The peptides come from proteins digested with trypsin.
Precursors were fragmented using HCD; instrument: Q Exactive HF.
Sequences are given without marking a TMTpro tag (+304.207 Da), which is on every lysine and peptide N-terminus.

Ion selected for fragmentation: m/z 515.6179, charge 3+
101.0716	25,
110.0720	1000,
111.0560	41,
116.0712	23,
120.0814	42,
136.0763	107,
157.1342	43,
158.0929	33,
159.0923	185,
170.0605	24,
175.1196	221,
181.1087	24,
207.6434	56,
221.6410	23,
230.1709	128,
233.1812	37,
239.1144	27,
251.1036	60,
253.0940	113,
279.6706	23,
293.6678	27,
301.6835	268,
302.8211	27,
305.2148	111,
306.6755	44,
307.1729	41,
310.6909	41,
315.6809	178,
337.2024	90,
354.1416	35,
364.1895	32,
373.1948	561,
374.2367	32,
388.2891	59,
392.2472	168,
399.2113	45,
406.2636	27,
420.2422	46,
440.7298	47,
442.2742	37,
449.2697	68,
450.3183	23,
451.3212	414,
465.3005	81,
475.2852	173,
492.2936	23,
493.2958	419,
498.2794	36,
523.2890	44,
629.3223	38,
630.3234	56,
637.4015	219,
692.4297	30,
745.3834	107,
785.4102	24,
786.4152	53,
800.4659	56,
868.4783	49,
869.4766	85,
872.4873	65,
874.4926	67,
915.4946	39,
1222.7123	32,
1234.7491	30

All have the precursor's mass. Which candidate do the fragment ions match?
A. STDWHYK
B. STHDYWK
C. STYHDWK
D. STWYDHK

B; STHDYWK.

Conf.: almost certain, 99%
Matched peaks: 451.3212: y1 | 637.4015: y2 | 800.4659: y3 | 915.4946: y4 | 392.2472: b1 | 493.2958: b2 | 315.6809: b3++ | 745.3834: b4 | 373.1948: b4++ | 310.6909: y2-NH3++ | 475.2852: b2-H2O | 306.6755: b3-H2O++ | 364.1895: b4-H2O++ | 465.3005: a2 | 239.1144: int TH | 253.0940: int HD | 354.1416: int THD | 110.0720: imm(H) | 136.0763: imm(Y) | 159.0923: imm(W) | 305.2148: tag ion